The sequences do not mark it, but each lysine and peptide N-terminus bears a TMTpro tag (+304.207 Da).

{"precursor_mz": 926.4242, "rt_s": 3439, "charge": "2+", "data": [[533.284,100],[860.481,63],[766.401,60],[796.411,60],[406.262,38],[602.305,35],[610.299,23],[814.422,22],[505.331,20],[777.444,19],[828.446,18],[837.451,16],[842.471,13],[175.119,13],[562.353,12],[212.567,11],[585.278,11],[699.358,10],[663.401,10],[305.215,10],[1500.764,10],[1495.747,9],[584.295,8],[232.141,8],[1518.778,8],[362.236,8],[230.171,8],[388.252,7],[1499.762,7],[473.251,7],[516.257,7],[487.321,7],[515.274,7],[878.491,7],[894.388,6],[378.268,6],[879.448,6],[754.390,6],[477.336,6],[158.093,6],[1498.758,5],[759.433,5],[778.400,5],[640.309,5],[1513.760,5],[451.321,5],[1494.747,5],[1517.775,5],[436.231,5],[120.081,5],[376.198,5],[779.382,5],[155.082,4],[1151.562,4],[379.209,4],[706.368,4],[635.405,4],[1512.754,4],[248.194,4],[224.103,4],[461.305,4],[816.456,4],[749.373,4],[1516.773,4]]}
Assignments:
- y5, 533.284
- b6-H3PO4, 860.481
- y8-H3PO4, 796.411
- b1, 406.262
- y6-H3PO4, 602.305
- b2, 505.331
- b5, 777.444
- y1, 175.119
- b3, 562.353
- y7-H3PO4, 699.358
- b4, 663.401
- intact tag, 305.215
- y2, 232.141
- y5-NH3, 516.257
- b2-H2O, 487.321
- y8, 894.388
- a1, 378.268
- a2, 477.336
- y1-NH3, 158.093
- b5-H2O, 759.433
- y4, 436.231
- immonium F, 120.081
- internal PG, 155.082
- y3, 379.209
- a4, 635.405
Possible sequences: {"TVGTNT(+79.97)PPS(+79.97)PGFGR": "99%"}
PTMs: phosphorylation on T6 and phosphorylation on S9 | Chemical formula: C68[13C]7H121N19[15N]2O29P2 | Error: +2.6 ppm | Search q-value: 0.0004 | Source protein: Tensin-1 (Tns1, E9Q0S6) | Residues: 1338-1351 | Organism: Mus musculus | Stretches of unproven order: P7-S9

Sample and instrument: Sample source (organism): Mus musculus. Recorded for this sample: material: brain. Protease used: trypsin. Mass spectrometer: Q Exactive HF. Fragmentation method: HCD.